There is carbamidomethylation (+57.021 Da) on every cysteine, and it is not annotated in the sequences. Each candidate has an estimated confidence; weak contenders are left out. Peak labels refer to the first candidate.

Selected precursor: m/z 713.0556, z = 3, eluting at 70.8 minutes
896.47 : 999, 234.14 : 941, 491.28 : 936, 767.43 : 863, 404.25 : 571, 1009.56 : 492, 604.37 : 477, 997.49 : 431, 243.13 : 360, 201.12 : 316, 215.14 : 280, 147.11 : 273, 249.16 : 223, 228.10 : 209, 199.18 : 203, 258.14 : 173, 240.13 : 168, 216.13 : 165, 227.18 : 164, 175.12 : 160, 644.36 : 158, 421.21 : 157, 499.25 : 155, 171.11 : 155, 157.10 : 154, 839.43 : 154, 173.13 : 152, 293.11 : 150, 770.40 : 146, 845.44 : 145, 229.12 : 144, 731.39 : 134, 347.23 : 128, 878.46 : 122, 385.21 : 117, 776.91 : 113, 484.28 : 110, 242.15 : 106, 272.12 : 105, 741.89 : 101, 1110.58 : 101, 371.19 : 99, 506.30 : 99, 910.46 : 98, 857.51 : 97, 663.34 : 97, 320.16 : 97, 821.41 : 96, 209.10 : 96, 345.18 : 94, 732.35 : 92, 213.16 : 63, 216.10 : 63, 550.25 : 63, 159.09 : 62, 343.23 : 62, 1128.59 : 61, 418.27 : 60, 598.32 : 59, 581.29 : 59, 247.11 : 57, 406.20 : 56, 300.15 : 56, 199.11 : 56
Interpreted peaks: 147.11 is y1+ | 234.14 is y2+ | 347.23 is y3+ | 404.25 is y4+ | 491.28 is y5+ | 604.37 is y6+ | 767.43 is y7+ | 896.47 is y8+ | 1009.56 is y9+ | 157.10 is b2+ | 371.19 is b4+ | 484.28 is b5+ | 598.32 is b6+ | 770.40 is b8+ | 1128.59 is b12+ | 216.13 is y2-H2O+ | 878.46 is y8-H2O+ | 581.29 is b6-NH3+ | 839.43 is b9-H2O+ | 910.46 is b10-H2O+ | 997.49 is b11-H2O+ | 1110.58 is b12-H2O+ | 171.11 is GI internal | 173.13 is SL-CO internal | 199.18 is LL-CO internal | 201.12 is SL internal | 215.14 is LE-CO internal | 216.10 is NT internal | 227.18 is LL internal | 229.12 is DL internal | 240.13 is ISG-H2O internal | 243.13 is LE internal | 258.14 is ISG internal | 272.12 is GVD internal | 293.11 is EY internal | 345.18 is SGIS internal | 385.21 is GVDL internal | 406.20 is LEY internal | 421.21 is YISG internal
Rank 1: VGVDLNTASASLLEYISGISK (confidence 99%)
Chemical formula: C94H157N23O33 | Mass error: +6.3 ppm | Protein's organism: Roseburia intestinalis | Observed mass: 2136.145 Da | Stretches of unproven order: V1-G2, V3-D4, T7-A8, S9-L12

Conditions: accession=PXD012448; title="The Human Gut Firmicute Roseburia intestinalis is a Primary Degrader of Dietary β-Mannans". Origin (species): Roseburia intestinalis L1-82. Recorded for this sample: strain: L1-82; genome: PRJNA30005; medium: YCFA with 0.5% glucose; time: mid-exponential phase. Cleavage enzyme: trypsin. Acquisition details: instrument Q Exactive, fragmentation HCD.